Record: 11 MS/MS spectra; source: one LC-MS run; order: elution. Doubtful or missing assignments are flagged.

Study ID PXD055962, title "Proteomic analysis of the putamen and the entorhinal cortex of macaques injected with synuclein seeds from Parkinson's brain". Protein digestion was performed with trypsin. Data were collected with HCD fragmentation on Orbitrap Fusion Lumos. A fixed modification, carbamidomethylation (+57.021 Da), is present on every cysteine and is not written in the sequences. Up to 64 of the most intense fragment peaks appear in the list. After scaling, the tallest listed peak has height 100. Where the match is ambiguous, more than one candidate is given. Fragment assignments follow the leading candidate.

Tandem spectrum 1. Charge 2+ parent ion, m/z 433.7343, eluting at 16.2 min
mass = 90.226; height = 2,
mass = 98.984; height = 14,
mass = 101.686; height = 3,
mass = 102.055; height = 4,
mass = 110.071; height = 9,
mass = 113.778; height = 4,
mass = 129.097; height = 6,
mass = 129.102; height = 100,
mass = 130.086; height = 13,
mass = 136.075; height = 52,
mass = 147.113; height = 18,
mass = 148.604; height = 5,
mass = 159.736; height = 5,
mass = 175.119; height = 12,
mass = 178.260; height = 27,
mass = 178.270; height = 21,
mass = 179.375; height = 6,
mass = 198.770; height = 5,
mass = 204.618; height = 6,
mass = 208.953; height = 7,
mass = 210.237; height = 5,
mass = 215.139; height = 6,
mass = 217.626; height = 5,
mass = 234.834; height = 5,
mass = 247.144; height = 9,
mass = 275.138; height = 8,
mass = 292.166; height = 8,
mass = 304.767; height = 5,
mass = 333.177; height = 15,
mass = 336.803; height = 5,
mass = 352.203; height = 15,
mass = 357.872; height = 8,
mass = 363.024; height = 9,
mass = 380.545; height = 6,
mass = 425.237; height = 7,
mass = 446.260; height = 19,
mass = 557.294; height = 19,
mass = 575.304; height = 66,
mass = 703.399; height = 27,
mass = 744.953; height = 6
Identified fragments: y1 147.113, y3 333.177, y4 446.260, y5 575.304, y6 703.399, y6^2 352.203, b2 292.166, y1-H2O 129.102, y1-NH3 130.086, y5-H2O 557.294, b2-NH3 275.138, imm(E) 102.055, imm(Y) 136.075
Best match: YKELGEK
How sure: strong, 90%

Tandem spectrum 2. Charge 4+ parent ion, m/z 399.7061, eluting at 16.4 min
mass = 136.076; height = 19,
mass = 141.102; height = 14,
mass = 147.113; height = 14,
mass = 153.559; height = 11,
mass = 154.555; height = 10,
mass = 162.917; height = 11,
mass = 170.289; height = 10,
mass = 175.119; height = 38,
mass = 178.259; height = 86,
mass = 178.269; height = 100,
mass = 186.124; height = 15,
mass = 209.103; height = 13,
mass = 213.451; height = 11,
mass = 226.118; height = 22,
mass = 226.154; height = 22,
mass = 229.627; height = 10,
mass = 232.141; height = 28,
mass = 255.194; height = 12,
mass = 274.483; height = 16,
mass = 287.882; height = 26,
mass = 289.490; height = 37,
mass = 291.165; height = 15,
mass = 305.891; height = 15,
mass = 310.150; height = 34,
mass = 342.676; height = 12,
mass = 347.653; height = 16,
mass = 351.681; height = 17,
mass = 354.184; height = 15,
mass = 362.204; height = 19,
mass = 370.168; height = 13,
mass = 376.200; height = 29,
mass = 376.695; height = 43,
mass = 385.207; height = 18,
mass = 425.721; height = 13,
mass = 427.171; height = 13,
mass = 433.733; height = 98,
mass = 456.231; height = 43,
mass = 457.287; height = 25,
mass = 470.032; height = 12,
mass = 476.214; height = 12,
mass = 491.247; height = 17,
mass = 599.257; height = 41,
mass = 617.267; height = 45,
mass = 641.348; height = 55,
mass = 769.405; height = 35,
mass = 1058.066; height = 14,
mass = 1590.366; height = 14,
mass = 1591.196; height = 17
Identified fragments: nothing assigned
Best match: unknown

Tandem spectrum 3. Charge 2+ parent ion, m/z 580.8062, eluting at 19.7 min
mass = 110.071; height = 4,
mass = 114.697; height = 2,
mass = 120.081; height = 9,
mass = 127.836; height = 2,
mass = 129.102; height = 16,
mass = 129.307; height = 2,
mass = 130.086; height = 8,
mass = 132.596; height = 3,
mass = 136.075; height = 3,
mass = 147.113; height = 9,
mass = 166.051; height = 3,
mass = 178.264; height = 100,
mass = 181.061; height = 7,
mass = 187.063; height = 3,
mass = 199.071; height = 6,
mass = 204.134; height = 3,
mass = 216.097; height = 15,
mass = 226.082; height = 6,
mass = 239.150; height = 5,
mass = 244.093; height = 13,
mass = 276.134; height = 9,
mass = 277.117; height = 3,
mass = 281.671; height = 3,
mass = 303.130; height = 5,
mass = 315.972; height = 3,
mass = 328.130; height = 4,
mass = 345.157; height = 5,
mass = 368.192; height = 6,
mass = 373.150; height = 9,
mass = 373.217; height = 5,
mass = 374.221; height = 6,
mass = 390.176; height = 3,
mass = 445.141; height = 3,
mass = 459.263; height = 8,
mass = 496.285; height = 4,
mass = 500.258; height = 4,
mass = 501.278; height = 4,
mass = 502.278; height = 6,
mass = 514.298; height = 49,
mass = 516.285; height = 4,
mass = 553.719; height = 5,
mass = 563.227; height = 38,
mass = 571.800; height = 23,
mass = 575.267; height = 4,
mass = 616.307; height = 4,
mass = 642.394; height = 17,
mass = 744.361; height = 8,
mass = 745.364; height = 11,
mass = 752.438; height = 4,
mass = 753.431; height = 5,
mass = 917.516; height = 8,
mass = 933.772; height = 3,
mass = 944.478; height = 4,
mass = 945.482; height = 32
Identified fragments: nothing assigned
Best match: unknown
Some peaks fit a peptide that may have been co-isolated: SQSLQDQPTR (2+, m/z 580.29): b2 216.097, b3 303.130, y3 373.217, y4 501.278, y5 616.307, y6 744.361, y8 944.478

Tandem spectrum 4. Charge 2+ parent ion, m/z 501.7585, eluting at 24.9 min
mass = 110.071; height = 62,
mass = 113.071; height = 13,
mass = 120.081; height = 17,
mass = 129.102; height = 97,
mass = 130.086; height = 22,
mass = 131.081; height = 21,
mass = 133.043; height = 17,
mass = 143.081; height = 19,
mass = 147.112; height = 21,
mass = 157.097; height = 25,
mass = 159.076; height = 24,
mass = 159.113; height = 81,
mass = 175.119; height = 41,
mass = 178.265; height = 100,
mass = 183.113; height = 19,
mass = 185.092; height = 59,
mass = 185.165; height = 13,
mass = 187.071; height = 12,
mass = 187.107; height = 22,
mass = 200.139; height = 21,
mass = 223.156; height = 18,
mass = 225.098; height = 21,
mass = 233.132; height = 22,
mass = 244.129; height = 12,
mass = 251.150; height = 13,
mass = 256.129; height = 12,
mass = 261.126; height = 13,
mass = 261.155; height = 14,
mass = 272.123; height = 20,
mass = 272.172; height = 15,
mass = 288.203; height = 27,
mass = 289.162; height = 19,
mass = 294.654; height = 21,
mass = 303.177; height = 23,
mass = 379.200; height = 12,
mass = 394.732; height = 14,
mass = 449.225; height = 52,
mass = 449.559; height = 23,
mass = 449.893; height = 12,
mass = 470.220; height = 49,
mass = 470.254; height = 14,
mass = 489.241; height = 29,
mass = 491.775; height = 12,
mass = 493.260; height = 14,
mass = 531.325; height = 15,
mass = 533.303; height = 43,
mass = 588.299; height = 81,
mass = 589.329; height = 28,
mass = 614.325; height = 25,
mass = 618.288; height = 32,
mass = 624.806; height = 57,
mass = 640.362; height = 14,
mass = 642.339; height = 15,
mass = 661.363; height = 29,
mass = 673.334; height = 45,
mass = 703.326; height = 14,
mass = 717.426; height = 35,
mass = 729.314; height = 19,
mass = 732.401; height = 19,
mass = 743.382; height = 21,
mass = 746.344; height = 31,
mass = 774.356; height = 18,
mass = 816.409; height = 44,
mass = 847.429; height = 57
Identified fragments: y1 147.112, y5 588.299, y5^2 294.654, y6 703.326, y7 816.409, b2 187.107, y1-H2O 129.102, y1-NH3 130.086, a2 159.113
Best match: SVIDPSEQK
How sure: moderate, 70%
Apparently also in the isolation window: GVDAQGTLSR (2+, m/z 502.26): b2 157.097, y1 175.119, b3 272.123, y5 533.303, y6 661.363, y7 732.401, y8 847.429

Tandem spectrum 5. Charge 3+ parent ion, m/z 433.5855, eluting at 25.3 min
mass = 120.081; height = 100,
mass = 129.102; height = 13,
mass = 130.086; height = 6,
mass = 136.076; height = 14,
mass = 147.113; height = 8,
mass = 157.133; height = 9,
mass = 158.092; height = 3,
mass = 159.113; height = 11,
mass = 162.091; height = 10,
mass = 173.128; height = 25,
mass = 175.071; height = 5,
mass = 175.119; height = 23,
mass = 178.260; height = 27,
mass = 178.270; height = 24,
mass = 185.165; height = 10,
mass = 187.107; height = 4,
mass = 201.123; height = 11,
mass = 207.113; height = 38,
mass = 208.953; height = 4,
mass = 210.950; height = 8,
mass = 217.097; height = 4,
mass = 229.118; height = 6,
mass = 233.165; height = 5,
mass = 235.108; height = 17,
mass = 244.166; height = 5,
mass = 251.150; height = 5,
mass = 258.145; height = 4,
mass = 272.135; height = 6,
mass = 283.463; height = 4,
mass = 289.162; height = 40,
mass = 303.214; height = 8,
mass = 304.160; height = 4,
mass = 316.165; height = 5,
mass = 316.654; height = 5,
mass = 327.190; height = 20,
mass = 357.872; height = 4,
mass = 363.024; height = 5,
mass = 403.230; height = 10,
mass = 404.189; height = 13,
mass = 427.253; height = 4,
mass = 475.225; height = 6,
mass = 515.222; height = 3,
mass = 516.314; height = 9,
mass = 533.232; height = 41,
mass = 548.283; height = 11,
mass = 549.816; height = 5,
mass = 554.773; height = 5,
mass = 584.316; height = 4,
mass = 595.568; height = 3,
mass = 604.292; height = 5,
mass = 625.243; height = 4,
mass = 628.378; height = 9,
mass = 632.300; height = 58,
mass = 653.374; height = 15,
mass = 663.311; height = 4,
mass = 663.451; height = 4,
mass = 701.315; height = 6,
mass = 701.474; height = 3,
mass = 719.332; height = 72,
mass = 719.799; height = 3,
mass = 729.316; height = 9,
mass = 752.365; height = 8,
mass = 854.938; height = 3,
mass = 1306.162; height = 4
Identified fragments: y1 175.119, y2 303.214, y5 628.378, y9^2 549.816, b2 201.123, y1-NH3 158.092, a2 173.128
Best match: SIDLNKPIDKR
How sure: very weak, 30%

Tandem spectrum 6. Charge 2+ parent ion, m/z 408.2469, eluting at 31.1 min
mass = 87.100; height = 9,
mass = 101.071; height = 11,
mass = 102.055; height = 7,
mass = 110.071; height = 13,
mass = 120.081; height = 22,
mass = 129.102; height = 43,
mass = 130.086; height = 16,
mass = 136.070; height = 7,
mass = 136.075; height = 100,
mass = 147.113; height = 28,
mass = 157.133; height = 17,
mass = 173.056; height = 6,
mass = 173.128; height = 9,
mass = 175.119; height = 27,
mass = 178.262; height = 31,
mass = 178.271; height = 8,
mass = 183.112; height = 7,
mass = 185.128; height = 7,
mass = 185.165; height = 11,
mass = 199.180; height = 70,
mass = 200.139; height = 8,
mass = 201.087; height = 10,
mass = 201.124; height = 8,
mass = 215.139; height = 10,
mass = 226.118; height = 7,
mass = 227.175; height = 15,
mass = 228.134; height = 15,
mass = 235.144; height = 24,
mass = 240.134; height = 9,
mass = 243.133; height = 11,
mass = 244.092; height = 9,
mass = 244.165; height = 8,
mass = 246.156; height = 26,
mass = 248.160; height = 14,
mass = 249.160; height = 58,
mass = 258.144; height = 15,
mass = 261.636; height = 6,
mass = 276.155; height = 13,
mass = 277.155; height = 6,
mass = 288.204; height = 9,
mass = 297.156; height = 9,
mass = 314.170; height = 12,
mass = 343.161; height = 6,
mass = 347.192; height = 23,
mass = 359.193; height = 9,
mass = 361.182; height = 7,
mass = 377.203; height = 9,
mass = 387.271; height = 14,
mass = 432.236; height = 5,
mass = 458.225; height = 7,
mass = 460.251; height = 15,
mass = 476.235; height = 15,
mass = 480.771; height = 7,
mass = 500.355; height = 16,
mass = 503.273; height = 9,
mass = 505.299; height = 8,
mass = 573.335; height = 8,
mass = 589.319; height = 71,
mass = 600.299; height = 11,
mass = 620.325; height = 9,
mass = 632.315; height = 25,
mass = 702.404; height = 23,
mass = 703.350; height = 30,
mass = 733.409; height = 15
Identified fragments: y1 147.113, y2 276.155, y3 347.192, y4 476.235, y5 589.319, y6 702.404, b2 227.175, y1-H2O 129.102, y1-NH3 130.086, y2-H2O 258.144, y4-H2O 458.225, a2 199.180, int(LEA) 314.170, imm(E) 102.055
Best match: LLLEAEK
How sure: moderate, 65%
Close rivals: IILEAEK - very weak, 30%
Mass alone cannot separate the I and L versions.

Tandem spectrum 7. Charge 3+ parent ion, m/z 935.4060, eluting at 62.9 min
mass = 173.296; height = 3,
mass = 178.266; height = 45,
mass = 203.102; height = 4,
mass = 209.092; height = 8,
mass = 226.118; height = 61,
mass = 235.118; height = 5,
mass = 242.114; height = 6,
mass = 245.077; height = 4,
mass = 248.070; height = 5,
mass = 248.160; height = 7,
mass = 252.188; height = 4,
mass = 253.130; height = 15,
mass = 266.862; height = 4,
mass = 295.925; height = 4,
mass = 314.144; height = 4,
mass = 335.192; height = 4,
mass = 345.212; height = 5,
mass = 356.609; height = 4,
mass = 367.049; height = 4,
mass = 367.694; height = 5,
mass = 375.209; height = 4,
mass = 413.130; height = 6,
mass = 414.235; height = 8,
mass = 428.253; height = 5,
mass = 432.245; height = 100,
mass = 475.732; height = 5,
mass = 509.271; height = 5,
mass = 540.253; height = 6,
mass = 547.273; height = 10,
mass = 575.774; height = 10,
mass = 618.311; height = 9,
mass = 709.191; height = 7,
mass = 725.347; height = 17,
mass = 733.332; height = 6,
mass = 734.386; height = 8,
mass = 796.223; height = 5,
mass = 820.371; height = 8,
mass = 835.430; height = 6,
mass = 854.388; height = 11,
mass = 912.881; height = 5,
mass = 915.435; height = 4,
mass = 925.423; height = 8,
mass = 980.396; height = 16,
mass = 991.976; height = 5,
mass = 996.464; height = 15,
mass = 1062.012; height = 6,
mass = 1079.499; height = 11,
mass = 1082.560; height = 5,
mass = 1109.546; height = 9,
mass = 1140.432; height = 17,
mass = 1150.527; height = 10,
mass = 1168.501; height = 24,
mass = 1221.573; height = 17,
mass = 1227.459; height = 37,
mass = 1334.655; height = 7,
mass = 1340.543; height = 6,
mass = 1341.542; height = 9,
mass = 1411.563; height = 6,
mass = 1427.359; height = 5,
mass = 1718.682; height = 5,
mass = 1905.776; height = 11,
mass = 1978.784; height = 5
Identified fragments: nothing assigned
Best match: not identified

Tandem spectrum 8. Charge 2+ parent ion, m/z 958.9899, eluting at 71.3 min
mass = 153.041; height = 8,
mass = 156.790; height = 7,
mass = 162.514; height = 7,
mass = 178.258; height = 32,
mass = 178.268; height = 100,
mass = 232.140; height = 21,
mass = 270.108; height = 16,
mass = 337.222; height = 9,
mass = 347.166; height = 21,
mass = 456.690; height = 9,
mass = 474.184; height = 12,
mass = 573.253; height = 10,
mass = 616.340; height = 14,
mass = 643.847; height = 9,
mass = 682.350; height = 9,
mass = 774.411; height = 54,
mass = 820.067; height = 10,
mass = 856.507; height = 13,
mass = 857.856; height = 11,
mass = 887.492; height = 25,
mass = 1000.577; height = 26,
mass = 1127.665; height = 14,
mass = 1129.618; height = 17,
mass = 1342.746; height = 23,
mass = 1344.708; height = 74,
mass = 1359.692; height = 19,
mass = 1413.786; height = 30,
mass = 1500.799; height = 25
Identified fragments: nothing assigned
Best match: unknown
Some peaks fit a peptide that may have been co-isolated: DTAEGVSQELISAGLVDGR (2+, m/z 958.98): y2 232.140, y3 347.166, b5 474.184, b6 573.253, y6 616.340, y8 774.411, y9 887.492, y10 1000.577, y11 1129.618, y13 1344.708, y15 1500.799

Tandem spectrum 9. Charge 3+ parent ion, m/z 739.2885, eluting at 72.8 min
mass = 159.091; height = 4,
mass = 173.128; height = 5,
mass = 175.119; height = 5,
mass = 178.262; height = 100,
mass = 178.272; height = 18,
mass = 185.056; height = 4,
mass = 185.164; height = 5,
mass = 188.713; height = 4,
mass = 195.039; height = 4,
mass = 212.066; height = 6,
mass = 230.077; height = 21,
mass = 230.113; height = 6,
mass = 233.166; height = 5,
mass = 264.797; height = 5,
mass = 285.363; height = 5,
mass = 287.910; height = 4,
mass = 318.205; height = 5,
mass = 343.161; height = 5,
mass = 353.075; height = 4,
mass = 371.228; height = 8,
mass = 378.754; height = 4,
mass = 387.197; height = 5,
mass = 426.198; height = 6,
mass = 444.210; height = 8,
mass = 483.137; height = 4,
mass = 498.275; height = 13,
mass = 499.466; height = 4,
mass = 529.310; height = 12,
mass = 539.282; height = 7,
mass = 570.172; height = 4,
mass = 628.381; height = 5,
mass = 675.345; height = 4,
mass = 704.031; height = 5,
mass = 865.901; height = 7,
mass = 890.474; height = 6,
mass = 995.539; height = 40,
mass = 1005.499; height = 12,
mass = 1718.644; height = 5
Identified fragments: nothing assigned
Best match: no reliable match

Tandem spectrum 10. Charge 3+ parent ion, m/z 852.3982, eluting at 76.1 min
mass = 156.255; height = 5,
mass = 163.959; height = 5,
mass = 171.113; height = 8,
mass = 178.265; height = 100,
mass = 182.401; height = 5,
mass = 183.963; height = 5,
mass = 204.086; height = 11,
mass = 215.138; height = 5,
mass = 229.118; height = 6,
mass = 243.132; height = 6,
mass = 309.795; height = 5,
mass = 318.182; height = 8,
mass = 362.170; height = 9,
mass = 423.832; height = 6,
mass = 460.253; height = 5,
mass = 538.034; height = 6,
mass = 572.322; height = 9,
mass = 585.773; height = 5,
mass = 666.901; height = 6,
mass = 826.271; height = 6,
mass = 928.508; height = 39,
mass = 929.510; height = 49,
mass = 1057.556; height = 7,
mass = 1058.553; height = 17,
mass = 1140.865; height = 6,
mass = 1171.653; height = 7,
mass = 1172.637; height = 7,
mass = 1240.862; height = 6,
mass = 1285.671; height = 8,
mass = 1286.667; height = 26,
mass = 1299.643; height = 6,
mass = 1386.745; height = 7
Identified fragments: nothing assigned
Best match: no peptide assigned

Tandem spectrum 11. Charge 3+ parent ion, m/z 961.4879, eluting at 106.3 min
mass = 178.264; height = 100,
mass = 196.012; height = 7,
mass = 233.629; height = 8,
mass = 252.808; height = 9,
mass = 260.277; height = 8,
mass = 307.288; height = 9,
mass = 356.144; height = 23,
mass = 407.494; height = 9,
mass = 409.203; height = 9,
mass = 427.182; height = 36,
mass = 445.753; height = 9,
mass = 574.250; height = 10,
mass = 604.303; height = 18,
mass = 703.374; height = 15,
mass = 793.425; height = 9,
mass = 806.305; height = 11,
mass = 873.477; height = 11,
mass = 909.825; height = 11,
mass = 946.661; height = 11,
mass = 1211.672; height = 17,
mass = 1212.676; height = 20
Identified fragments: nothing assigned
Best match: unassigned